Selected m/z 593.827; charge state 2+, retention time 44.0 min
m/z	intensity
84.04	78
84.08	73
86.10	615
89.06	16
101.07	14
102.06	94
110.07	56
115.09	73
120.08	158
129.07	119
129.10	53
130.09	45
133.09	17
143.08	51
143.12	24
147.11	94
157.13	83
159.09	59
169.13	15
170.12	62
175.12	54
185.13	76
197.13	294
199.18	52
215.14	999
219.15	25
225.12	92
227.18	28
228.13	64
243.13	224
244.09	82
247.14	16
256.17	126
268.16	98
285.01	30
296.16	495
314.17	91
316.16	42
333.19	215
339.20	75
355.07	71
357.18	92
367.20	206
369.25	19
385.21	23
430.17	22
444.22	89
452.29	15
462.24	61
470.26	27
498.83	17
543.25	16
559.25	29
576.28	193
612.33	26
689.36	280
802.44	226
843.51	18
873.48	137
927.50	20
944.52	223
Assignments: 147.11 is y1 | 333.19 is y2 | 462.24 is y3 | 576.28 is y4 | 689.36 is y5 | 802.44 is y6 | 873.48 is y7 | 944.52 is y8 | 243.13 is b2 | 314.17 is b3 | 385.21 is b4 | 129.10 is y1-H2O | 130.09 is y1-NH3 | 316.16 is y2-NH3 | 444.22 is y3-H2O | 559.25 is y4-NH3 | 927.50 is y8-NH3 | 225.12 is b2-H2O | 296.16 is b3-H2O | 367.20 is b4-H2O | 102.06 is a1 | 215.14 is a2 | 115.09 is AA-CO internal | 143.08 is AA internal | 157.13 is IA-CO internal | 185.13 is IA internal | 199.18 is LL-CO internal | 227.18 is LL internal | 228.13 is LN internal | 244.09 is NE internal | 256.17 is IAA internal | 357.18 is LNE internal | 369.25 is IAAL internal | 430.17 is NEW internal | 470.26 is LLNE internal | 543.25 is LNEW internal | 84.04 is Imm-E-H2O | 84.08 is Imm-K-NH3 | 86.10 is Imm-L/I | 159.09 is Imm-W
Peptide call: EIAALLNEWK (near certain, 99%)
PTMs: none; Calculated monoisotopic mass: 1185.6394 Da

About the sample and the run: Digestion of the proteins employed trypsin. The instrument was Q Exactive.